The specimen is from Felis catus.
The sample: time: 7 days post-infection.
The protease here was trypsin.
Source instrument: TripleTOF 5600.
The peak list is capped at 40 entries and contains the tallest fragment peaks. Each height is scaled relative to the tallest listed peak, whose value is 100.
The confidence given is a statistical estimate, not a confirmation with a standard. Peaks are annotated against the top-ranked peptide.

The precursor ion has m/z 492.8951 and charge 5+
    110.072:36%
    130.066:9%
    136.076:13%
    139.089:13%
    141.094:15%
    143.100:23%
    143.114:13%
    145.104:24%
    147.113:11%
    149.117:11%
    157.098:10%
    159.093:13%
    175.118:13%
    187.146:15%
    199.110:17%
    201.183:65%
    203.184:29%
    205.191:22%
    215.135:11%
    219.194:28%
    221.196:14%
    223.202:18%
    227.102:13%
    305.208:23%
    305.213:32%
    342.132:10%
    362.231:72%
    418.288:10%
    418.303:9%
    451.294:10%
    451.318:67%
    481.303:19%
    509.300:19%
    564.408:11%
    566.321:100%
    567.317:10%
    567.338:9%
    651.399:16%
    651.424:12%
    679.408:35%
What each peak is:
305.213 intact tag
342.132 internal PED
362.231 b1
451.318 y1
481.303 a2
509.300 b2
564.408 y2
566.321 b3
651.399 y12+++
679.408 b4
Match: (+304.21)-GFGLLTPEDK(+304.21)ETLK(+304.21)
Match confidence: probable, 90%
Elemental formula: C91[13C]21H186N25[15N]3O32
Calculated mass: 2459.4404 Da
Cleavages seen: 6 of 13
Source protein: Poly [ADP-ribose] polymerase (PARP1, A0ABI7WKR3)
Position in protein: 396-409
Species: Felis catus
Observed mass: 2459.439 Da
Residues the ladder does not order: L5-T12